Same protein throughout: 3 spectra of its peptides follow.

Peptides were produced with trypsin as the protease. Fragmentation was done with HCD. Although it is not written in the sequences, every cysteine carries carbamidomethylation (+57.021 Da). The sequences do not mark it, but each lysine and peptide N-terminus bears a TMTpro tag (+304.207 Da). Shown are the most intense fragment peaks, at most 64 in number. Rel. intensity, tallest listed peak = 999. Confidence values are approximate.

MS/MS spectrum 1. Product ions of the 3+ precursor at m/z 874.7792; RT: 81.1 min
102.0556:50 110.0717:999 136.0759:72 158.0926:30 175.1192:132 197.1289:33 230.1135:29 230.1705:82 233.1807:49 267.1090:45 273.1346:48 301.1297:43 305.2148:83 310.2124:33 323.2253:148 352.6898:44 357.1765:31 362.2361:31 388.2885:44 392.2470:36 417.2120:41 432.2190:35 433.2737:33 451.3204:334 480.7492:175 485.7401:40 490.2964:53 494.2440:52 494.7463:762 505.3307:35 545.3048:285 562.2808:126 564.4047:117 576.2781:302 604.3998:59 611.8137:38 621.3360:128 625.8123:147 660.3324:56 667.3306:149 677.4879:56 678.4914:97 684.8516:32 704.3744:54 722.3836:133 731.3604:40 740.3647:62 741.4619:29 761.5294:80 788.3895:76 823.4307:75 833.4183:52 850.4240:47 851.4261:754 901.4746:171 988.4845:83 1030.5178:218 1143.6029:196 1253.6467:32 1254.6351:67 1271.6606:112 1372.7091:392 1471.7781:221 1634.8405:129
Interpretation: GAGMTEHYVTQLELQDLQER
How sure: firm
Runners-up: -
Matched peaks: 102.0556 is imm. E; 110.0717 is imm. H; 136.0759 is imm. Y; 158.0926 is y1-NH3; 175.1192 is y1; 230.1135 is internal-TQ; 267.1090 is internal-EH; 273.1346 is internal-HY-CO; 301.1297 is internal-HY; 305.2148 is whole tag; 357.1765 is internal-LQD; 362.2361 is b1; 432.2190 is y3; 433.2737 is b2; 485.7401 is b7-H2O²⁺; 490.2964 is b3; 494.7463 is b7²⁺; 545.3048 is y4; 576.2781 is b8²⁺; 621.3360 is b4; 625.8123 is b9²⁺; 660.3324 is y5; 667.3306 is b10-H2O²⁺; 704.3744 is b5-H2O; 722.3836 is b5; 731.3604 is b11-H2O²⁺; 740.3647 is b11²⁺; 788.3895 is y6; 823.4307 is a6; 833.4183 is b6-H2O; 851.4261 is b6; 901.4746 is y7; 988.4845 is b7; 1030.5178 is y8; 1143.6029 is y9; 1253.6467 is y10-H2O; 1254.6351 is y10-NH3; 1271.6606 is y10; 1372.7091 is y11; 1471.7781 is y12; 1634.8405 is y13

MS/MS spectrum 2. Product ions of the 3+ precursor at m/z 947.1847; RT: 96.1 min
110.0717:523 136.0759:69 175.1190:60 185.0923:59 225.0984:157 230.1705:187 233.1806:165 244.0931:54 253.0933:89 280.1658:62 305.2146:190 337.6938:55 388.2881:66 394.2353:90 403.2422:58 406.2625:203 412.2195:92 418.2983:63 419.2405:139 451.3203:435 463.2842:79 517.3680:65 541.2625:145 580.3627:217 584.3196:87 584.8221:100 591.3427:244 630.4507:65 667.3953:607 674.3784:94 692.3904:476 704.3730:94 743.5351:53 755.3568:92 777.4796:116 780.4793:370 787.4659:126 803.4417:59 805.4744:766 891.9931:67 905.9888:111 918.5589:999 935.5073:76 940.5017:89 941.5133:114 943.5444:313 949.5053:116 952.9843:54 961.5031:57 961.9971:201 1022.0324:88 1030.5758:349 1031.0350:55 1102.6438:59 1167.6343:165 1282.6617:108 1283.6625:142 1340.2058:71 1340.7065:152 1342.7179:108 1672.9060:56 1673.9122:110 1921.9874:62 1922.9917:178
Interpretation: TGQTILPSLNEVDHSYLSEK
How sure: firm
Runners-up: -
Matched peaks: 110.0717 is imm. H; 136.0759 is imm. Y; 185.0923 is internal-PS; 225.0984 is internal-HS; 244.0931 is internal-NE; 253.0933 is internal-DH; 305.2146 is whole tag; 406.2625 is b1; 412.2195 is internal-PSLN; 451.3203 is y1; 463.2842 is b2; 541.2625 is internal-PSLNE; 580.3627 is y2; 584.3196 is y7²⁺; 584.8221 is y7²⁺ iso1; 591.3427 is b3; 667.3953 is y3; 674.3784 is b4-H2O; 692.3904 is b4; 777.4796 is a5; 780.4793 is y4; 787.4659 is b5-H2O; 805.4744 is b5; 918.5589 is b6; 941.5133 is p-NH3³⁺; 943.5444 is y5; 952.9843 is y14-NH3²⁺; 961.5031 is y14²⁺; 1030.5758 is y6; 1102.6438 is b8; 1167.6343 is y7; 1282.6617 is y8; 1283.6625 is y8 iso1; 1672.9060 is b13; 1673.9122 is b13 iso1; 1921.9874 is y14

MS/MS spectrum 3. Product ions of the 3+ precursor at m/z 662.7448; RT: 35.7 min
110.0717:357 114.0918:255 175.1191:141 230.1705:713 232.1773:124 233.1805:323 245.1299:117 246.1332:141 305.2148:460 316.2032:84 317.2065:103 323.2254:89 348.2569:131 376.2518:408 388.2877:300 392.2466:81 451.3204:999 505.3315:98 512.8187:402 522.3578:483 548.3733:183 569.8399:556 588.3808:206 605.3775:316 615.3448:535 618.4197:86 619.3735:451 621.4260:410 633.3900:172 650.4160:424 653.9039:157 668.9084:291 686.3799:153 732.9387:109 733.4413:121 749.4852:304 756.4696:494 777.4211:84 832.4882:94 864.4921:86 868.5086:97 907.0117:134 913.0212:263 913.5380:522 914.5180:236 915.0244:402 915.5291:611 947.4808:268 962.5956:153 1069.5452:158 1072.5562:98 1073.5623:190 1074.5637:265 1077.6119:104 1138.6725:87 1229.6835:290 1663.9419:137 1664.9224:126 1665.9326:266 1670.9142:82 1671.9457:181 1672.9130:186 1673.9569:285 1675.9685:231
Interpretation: AKTDNVVQAK
How sure: firm
Runners-up: -
Matched peaks: 305.2148 is whole tag; 348.2569 is a1; 376.2518 is b1; 451.3204 is y1; 505.3315 is y2-NH3; 512.8187 is b4²⁺; 522.3578 is y2; 569.8399 is b5²⁺; 619.3735 is b6²⁺; 633.3900 is y3-NH3; 650.4160 is y3; 668.9084 is b7²⁺; 732.9387 is b8²⁺; 733.4413 is b8²⁺ iso1; 749.4852 is y4; 962.5956 is y6; 1138.6725 is b5

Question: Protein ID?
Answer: Nesprin-1 (SYNE1, Q8NF91, Homo sapiens).